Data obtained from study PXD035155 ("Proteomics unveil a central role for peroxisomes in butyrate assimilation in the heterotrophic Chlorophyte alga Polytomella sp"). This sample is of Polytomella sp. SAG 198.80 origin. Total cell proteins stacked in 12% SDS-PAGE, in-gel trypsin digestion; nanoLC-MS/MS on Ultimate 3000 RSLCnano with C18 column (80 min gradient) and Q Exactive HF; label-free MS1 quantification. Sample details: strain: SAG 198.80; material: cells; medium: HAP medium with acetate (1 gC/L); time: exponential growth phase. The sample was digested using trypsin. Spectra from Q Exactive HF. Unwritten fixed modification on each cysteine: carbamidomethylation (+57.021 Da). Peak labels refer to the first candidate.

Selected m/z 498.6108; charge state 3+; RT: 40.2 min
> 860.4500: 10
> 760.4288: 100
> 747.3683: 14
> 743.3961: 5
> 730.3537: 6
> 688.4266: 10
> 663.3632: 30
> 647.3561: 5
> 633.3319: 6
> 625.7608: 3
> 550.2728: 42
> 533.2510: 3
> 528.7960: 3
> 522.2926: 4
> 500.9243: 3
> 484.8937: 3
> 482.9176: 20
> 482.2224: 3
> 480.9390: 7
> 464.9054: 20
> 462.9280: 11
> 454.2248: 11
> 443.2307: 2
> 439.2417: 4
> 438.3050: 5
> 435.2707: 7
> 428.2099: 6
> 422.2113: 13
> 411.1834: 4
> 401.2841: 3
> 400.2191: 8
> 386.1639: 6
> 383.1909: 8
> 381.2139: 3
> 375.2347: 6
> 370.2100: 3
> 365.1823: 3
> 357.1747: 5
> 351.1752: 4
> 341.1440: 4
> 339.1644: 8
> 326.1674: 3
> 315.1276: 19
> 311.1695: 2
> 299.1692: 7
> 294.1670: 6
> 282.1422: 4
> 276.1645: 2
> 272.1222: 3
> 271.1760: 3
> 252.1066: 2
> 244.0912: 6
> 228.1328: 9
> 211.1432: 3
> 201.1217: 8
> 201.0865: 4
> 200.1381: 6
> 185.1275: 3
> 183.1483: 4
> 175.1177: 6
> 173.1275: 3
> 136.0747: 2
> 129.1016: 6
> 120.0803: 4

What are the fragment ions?
175.12: y1
435.27: y3
760.43: y6
252.11: b2
351.18: b3
422.21: b4
550.27: b5
271.18: y2-NH3
743.40: y6-NH3
533.25: b5-NH3
183.15: internal PL-CO
185.13: internal LA
211.14: internal PL
299.17: internal VAQ
326.17: internal PLD
120.08: Imm-F

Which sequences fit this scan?
HNVAQLAPLDFIR [99%]

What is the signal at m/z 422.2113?
m/z: 422.2113 | Ion: b4 | Description: the first 4 residues (HNVA), charge 1+

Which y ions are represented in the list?
y1, y3 and y6.